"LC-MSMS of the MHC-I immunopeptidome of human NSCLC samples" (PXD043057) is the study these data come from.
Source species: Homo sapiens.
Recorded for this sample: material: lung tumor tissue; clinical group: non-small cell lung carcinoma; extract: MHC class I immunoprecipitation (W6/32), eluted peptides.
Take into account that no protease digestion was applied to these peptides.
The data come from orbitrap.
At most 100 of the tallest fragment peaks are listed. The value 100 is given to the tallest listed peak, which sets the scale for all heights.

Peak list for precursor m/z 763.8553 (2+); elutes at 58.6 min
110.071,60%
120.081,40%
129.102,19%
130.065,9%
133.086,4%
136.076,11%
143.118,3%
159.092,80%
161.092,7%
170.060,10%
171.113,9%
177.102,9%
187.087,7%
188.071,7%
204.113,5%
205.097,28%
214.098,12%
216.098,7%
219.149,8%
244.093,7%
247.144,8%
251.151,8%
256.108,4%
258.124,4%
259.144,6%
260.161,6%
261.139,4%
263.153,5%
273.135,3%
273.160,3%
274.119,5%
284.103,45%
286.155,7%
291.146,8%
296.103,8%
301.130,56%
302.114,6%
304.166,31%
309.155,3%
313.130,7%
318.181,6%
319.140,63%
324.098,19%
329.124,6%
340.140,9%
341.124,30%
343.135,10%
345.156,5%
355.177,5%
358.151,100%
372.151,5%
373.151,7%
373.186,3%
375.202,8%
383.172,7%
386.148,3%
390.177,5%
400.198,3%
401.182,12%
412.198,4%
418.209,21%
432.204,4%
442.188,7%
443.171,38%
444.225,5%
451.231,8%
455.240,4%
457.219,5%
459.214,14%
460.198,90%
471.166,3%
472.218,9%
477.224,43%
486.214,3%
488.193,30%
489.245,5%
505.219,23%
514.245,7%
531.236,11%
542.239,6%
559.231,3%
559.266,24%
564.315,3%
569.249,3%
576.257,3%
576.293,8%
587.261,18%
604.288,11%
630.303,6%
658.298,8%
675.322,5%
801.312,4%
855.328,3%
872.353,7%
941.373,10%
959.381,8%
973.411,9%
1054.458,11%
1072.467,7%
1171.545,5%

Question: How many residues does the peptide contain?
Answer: It contains 12 residues.

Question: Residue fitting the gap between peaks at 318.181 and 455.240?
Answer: Observed 137.059, residue mass 137.059, matched to histidine (H).

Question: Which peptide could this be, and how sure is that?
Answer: {"NEQYEHASIHLW": "99%"}

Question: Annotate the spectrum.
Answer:
205.097: y1
318.181: y2
455.240: y3
244.093: b2
372.151: b3
801.312: b6
872.353: b7
959.381: b8
1072.467: b9
187.087: y1-H2O
855.328: b7-NH3
941.373: b8-H2O
1054.458: b9-H2O
216.098: a2
110.071: immonium H
136.076: immonium Y
159.092: immonium W

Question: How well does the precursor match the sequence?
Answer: The computed m/z is 763.8548; the error is therefore +0.7 ppm.